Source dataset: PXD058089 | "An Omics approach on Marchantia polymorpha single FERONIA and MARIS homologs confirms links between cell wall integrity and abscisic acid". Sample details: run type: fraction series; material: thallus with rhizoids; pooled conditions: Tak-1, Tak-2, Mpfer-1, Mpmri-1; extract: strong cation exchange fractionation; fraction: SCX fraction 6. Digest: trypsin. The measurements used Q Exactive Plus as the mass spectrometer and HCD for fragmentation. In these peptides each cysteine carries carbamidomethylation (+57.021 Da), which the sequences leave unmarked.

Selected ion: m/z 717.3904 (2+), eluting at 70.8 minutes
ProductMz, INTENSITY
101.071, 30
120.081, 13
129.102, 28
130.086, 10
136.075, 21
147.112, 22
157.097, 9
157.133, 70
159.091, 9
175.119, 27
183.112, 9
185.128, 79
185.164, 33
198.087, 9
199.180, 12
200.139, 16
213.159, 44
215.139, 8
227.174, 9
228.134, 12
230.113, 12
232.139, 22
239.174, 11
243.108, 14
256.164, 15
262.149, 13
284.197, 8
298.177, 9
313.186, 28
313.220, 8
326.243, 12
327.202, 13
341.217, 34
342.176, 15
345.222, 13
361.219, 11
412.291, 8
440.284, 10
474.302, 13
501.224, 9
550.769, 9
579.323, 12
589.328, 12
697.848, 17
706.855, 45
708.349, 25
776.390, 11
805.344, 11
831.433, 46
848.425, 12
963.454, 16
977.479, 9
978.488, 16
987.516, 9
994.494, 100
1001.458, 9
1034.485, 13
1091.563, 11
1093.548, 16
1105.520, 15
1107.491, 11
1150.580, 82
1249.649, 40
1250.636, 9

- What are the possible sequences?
  AIVGVYNQDLVSR (near certain)

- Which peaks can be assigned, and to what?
  y(1) (175.12), y(2) (262.15), y(3) (361.22), y(4) (474.30), y(5) (589.33), y(7) (831.43), y(8) (994.49), y(10) (1150.58), y(11) (1249.65), b(2) (185.13), b(3) (284.20), b(4) (341.22), b(5) (440.28), a(2) (157.13), a(4) (313.22), a(5) (412.29), int. VG-CO (129.10), int. VG (157.10), int. IV-CO (185.16), int. IV (213.16), int. NQ (243.11), int. VGV (256.16), Q immonium (101.07), Y immonium (136.08)

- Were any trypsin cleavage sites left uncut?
  No.

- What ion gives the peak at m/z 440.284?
  m/z 440.284: b(5), the first 5 residues (AIVGV), charge 1+.

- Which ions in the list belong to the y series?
  y1, y2, y3, y4, y5, y7, y8, y10 and y11.